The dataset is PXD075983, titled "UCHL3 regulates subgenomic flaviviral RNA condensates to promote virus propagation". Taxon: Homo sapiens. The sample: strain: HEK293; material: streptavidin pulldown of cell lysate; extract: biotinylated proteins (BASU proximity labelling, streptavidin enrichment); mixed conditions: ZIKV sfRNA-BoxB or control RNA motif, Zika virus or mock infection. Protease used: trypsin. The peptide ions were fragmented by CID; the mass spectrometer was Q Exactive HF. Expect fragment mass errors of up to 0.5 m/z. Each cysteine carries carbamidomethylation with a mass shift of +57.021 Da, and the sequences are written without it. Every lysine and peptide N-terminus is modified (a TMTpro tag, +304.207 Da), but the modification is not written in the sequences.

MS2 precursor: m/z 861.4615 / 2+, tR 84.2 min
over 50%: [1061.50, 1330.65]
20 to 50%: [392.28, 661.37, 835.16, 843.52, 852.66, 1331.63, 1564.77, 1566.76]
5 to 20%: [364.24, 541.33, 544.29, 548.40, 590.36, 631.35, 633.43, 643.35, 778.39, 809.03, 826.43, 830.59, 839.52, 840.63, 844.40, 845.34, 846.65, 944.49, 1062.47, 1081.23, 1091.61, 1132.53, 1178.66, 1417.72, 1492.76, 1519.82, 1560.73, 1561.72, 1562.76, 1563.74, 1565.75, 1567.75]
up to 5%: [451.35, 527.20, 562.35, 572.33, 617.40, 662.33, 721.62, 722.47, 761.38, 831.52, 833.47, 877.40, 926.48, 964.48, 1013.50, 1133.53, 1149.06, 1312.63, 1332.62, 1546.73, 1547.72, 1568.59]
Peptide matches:
1) SPTAPSVFSPTGNR | very strong, 99%
Mods: only the fixed ones; Formula: C69[13C]7H121N19[15N]2O24; Calculated monoisotopic mass: 1720.9069 Da; Intensity explained: 60%; Backbone bonds with an ion: 10 of 13; Stretches of unproven order: P10-N13
Marked peaks: 1330.65 y13+ | 1061.50 y10+ | 392.28 b1+ | 661.37 b4+ | 852.66 precursor-H2O++ | 1331.63 y13+ iso1 | 1062.47 y10+ iso1 | 1132.53 y11+ | 590.36 b3+ | 778.39 y7+ | 1178.66 b9+ | 1519.82 a13+ | 631.35 y6+ | 1091.61 b8+ | 944.49 b7+ | 364.24 a1+ | 544.29 y5+ | 643.35 b4-H2O+ | 633.43 a4+ | 662.33 b4+ iso1 | 1133.53 y11+ iso1 | 1547.72 b13+ | 877.40 y8+ | 527.20 y5-NH3+ | 1312.63 y13-H2O+ | 926.48 b7-H2O+ | 964.48 y9+ | 572.33 b3-H2O+ | 761.38 y7-NH3+ | 562.35 a3+ | 617.40 y12++